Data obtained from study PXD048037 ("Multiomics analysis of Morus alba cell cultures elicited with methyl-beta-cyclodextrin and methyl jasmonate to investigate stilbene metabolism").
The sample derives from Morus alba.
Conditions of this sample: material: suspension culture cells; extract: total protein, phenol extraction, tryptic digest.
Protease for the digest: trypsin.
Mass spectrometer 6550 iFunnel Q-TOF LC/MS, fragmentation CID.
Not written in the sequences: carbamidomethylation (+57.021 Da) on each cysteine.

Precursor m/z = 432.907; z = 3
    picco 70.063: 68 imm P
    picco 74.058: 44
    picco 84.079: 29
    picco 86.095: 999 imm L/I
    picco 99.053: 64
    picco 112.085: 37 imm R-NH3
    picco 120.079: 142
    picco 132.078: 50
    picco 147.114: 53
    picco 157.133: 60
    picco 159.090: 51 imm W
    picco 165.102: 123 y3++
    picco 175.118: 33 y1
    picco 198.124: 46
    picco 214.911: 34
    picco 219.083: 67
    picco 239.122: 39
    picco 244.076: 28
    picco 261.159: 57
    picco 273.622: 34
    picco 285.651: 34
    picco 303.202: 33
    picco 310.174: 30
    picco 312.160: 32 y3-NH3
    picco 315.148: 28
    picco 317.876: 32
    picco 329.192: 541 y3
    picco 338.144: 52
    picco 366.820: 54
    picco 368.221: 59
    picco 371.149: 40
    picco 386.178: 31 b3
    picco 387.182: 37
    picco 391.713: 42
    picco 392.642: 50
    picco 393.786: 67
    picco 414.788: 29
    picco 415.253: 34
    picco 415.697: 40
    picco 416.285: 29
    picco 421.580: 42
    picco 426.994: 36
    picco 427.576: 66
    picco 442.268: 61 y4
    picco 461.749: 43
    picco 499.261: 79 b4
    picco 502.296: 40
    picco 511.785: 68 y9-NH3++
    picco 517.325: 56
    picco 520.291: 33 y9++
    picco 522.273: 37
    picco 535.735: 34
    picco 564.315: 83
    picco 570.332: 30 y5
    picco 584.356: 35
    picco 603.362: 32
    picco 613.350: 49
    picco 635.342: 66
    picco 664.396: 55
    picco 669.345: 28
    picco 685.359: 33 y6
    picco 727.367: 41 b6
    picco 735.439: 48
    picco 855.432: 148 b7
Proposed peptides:
1. AWQILDQIPGR (confidence 99%)
PTMs: none; Elemental formula: C59H93N17O16; Intensity explained: 52%; Backbone bonds with an ion: 8 of 10; Order not shown by the fragments: A1-W2, P9-G10